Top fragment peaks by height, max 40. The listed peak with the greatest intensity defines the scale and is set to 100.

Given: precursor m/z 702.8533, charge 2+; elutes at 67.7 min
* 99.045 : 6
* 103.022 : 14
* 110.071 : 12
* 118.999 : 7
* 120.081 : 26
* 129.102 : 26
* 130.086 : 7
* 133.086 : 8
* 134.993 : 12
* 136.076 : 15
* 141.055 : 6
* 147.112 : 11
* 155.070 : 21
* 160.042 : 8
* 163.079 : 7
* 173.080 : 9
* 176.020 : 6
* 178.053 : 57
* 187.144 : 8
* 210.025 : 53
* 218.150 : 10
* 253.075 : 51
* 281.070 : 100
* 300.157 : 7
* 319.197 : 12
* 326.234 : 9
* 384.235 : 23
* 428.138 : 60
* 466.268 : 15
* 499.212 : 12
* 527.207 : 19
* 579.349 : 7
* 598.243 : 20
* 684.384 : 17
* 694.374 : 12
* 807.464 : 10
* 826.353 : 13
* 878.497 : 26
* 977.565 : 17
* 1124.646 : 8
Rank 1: C[Pyro-carbamidomethyl]HFVAIDIFTAK [moderate, 75%]; something unlisted [very weak, 25%]
Annotated peaks:
147.112 → y1
218.150 → y2
319.197 → y3
466.268 → y4
579.349 → y5
694.374 → y6
807.464 → y7
878.497 → y8
977.565 → y9
281.070 → b2
428.138 → b3
527.207 → b4
598.243 → b5
826.353 → b7
129.102 → y1-H2O
130.086 → y1-NH3
253.075 → a2
499.212 → a4
300.157 → internal AID
110.071 → imm(H)
120.081 → imm(F)

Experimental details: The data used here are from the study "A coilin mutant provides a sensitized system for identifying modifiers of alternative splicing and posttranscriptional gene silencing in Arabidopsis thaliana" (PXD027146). Taxon: Arabidopsis thaliana. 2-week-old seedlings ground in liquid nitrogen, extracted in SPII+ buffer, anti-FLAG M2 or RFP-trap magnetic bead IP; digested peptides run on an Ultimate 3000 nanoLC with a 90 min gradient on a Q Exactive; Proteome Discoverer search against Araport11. Experimental condition: strain: Col-0; material: seedlings; time: 2 weeks old. The proteins had been digested by trypsin. Fragmentation was carried out by HCD, with Q Exactive as the instrument.